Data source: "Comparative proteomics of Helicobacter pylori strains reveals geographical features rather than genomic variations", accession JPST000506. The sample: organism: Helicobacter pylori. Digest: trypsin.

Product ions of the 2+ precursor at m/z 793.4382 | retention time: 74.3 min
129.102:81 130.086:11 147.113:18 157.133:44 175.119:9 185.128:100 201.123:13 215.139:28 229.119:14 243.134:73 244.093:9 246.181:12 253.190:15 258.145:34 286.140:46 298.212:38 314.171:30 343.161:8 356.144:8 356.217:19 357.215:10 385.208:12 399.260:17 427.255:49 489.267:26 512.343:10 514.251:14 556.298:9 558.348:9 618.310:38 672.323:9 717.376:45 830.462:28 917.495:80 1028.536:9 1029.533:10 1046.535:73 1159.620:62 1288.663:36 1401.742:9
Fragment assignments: {"147.113": "y1 +K", "246.181": "y2 +V", "489.267": "y4 +NE", "618.310": "y5 +E", "717.376": "y6 +V", "830.462": "y7 +L", "917.495": "y8 +S", "1046.535": "y9 +E", "1159.620": "y10 +L", "1288.663": "y11 +E", "1401.742": "y12 +L", "185.128": "b2 +LA", "298.212": "b3 +L", "427.255": "b4 +E", "129.102": "y1-H2O", "130.086": "y1-NH3", "357.215": "y3-H2O", "157.133": "a2", "399.260": "a4", "201.123": "internal SL", "215.139": "internal LE-CO", "229.119": "internal VE", "243.134": "internal LE", "244.093": "internal EN", "314.171": "internal ALE", "343.161": "internal VEN", "356.217": "internal LEL"}
Sequence: LALELESLVENEVK
Reliability: 99%
Modifications: none | Formula: C70H120N16O25 | Monoisotopic mass: 1584.8611 Da | Intensity explained: 83% | Cleavages seen: 11 of 13 | Stretches of unproven order: L1-A2, N11-E12